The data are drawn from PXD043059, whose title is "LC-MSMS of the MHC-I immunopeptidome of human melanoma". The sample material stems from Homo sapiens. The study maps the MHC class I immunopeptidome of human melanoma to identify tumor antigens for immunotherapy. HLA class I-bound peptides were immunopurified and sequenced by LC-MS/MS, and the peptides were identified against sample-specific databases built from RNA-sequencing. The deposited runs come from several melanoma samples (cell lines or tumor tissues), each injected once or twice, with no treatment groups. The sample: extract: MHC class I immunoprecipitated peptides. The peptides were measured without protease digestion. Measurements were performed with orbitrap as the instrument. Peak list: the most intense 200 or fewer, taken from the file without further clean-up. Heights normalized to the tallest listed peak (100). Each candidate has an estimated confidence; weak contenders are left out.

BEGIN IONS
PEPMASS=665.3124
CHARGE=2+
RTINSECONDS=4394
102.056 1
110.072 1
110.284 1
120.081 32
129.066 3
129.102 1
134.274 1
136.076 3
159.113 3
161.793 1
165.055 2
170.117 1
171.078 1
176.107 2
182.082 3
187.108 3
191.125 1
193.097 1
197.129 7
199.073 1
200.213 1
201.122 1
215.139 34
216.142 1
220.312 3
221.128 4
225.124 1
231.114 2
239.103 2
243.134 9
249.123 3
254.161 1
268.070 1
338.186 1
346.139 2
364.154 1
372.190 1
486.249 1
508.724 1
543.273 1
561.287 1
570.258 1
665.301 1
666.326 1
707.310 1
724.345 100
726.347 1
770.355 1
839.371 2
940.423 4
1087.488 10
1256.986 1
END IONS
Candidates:
1) EIFTDPRTMGY | 0.99
Calculated mass: 1328.6071 Da
Error: +2.4 ppm
Share of listed intensity explained: 83%
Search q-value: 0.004
Source protein: Phosphomannomutase 2 (PMM2, O15305)
Species: Homo sapiens
Order taken from the database: E1-I2, P6-M9
Matched peaks:
- 182.082: y1+
- 239.103: y2+
- 724.345: y6+
- 839.371: y7+
- 940.423: y8+
- 1087.488: y9+
- 243.134: b2+
- 225.124: b2-H2O+
- 372.190: b3-H2O+
- 102.056: a1+
- 215.139: a2+
- 221.128: int FT-CO
- 231.114: int FT-H2O
- 249.123: int FT
- 254.161: int PR
- 486.249: int PRTM
- 543.273: int PRTMG
- 120.081: imm F
- 136.076: imm Y
- 216.142: a2+ isotope